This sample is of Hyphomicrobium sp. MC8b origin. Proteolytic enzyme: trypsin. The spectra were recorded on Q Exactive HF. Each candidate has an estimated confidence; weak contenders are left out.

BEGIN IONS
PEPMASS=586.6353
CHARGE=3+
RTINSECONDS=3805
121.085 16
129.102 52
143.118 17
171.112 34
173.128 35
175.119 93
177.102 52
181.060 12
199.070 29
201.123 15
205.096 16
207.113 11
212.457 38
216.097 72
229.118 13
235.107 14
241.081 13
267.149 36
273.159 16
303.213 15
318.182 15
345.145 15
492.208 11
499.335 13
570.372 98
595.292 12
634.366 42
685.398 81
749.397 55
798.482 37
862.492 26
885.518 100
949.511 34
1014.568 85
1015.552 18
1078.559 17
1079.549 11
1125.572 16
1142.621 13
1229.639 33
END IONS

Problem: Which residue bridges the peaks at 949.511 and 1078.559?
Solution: Gap: 129.048 | Match: glutamate (E) | Residue mass: 129.043

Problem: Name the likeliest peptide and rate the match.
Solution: LGFFSQESLDAM(+15.99)IKR
Confidence: confident

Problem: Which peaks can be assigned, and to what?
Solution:
  885.52 y8-CH4SO
  570.37 y5-CH4SO
  175.12 y1
  685.40 y6-CH4SO
  749.40 y6
  634.37 y5
  798.48 y7-CH4SO
  171.11 b2
  949.51 y8
  862.49 y7
  143.12 a2
  1078.56 y9
  318.18 b3
  303.21 y2
  1142.62 y10-CH4SO
  499.34 y4-CH4SO
  595.29 y10-NH3++
  492.21 internal FSQE

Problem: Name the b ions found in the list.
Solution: b2 and b3.

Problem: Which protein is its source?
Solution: Malate dehydrogenase (mdh, A0A1I7NSB6, Hyphomicrobium facile), residues 202 to 216.

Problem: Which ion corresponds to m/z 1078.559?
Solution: Peak m/z 1078.559 -> y9: the last 9 residues (ESLDAMIKR), charge 1+.